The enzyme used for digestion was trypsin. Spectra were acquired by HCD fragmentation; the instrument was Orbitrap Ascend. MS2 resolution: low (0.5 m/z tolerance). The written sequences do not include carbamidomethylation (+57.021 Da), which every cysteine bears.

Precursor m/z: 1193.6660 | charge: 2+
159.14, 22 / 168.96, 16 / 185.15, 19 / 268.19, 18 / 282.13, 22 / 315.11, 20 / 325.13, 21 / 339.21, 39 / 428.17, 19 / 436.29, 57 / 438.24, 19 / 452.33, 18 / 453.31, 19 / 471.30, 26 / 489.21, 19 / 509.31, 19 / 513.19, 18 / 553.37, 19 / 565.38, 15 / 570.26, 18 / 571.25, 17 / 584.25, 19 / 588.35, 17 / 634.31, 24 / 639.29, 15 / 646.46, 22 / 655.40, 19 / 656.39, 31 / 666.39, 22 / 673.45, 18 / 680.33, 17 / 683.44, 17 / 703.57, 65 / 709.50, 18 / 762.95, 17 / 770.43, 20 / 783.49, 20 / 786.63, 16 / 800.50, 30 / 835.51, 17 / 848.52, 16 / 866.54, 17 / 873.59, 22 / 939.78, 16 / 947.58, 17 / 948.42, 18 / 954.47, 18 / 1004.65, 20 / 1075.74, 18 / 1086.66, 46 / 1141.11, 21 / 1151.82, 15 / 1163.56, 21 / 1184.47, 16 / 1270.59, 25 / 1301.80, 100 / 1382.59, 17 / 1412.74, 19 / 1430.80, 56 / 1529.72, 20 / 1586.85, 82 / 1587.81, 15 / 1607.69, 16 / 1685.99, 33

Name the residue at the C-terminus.
K (lysine).

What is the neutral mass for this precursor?
Take the m/z, subtract 1.00728, multiply what remains by 2, and you get 2385.317 Da.

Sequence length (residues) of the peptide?
The peptide is 23 residues long.

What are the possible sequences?
IVSWSQVGVEPSIMGIGPIPAIK[Label:13C(6)15N(2)]
Reliability: 99%

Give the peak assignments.
159.14 (immonium W), 185.15 (a2+), 268.19 (y2+), 282.13 (b3-H2O+), 339.21 (y3+), 436.29 (y4+), 646.46 (y6+), 673.45 (a6+), 683.44 (b6-H2O+), 703.57 (y7+), 783.49 (b7-NH3+), 800.50 (b7+), 873.59 (y9+), 1004.65 (y10+), 1301.80 (y13+), 1430.80 (y14+), 1586.85 (y16+), 1587.81 (y16+ 13C), 1685.99 (y17+)

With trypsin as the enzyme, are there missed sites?
It has none.

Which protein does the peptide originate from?
Acetyl-CoA acetyltransferase, cytosolic (ACAT2, Q9BWD1), residues 280 to 302.

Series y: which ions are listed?
y2, y3, y4, y6, y7, y9, y10, y13, y14, y16 and y17.